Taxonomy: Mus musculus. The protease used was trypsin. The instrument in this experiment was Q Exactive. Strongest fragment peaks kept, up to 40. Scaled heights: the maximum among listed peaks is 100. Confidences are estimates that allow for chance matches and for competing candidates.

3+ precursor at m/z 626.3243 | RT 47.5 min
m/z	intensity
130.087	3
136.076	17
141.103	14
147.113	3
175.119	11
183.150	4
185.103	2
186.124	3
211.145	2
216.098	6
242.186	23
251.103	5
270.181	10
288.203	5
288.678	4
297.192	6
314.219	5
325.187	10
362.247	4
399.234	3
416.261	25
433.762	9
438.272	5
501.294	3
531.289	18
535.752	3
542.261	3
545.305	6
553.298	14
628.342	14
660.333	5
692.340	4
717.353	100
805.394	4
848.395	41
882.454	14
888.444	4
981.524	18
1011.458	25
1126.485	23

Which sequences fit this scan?
[Carbamidomethyl]-KKPLNIDYMGEDQLR
Confidence in the match: probable, 90%

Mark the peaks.
imm. Y: 136.076
y1: 175.119
internal-PL-CO: 183.150
b1: 186.124
internal-PL: 211.145
y2: 288.203
b2-NH3: 297.192
b2: 314.219
internal-PLN: 325.187
y3-NH3: 399.234
y3: 416.261
b7 2+: 433.762
internal-PLNI: 438.272
y4: 531.289
internal-PLNID: 553.298
y5: 660.333
y6: 717.353
y7: 848.395
y8: 1011.458
y9: 1126.485

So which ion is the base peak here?
It is y6 at m/z 717.353: the last 6 residues (GEDQLR), charge 1+.

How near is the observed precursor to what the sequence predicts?
The calculated value is m/z 626.3244, and the resulting error is -0.1 ppm.

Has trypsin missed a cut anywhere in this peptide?
1; cleavage was missed after K1.

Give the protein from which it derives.
Troponin T, slow skeletal muscle (Tnnt1, O88346), residues 190 to 204.